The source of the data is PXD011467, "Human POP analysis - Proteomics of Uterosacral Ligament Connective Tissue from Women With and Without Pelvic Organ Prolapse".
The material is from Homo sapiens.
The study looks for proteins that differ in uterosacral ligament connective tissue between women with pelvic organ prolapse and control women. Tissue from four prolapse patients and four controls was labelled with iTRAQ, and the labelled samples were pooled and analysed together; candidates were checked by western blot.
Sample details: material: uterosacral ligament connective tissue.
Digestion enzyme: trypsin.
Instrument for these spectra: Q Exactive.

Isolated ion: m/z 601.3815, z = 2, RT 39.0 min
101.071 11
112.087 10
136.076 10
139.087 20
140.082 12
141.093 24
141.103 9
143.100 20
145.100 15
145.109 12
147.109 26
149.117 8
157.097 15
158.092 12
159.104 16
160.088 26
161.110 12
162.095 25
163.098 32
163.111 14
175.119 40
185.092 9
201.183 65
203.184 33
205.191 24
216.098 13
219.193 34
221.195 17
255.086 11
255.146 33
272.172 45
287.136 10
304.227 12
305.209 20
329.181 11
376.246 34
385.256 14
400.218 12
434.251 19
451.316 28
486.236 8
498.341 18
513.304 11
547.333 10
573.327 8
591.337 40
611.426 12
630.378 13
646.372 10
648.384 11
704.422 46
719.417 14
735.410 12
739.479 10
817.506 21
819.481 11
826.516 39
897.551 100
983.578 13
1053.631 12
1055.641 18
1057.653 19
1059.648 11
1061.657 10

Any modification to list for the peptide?
Yes - an iTRAQ 8-plex tag on the N-terminus.

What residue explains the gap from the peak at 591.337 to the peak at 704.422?
They sit 113.085 apart, and that matches leucine or isoleucine (L/I) (residue mass 113.084).

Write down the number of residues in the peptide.
Peptide length = 8 residues.

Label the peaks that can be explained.
y1 175.119, y2 272.172, y3 385.256, y4 498.341, y5 611.426, y6 739.479, y7 826.516, b1 376.246, b3 591.337, b4 704.422, b5 817.506, y1-NH3 158.092, y2-NH3 255.146, b3-H2O 573.327, int SQI 329.181, imm Q 101.071, imm R-NH3 112.087

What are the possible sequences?
(+304.21)-ASQIIIPR
Chance of being right: 99%

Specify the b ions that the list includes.
b1, b3, b4 and b5.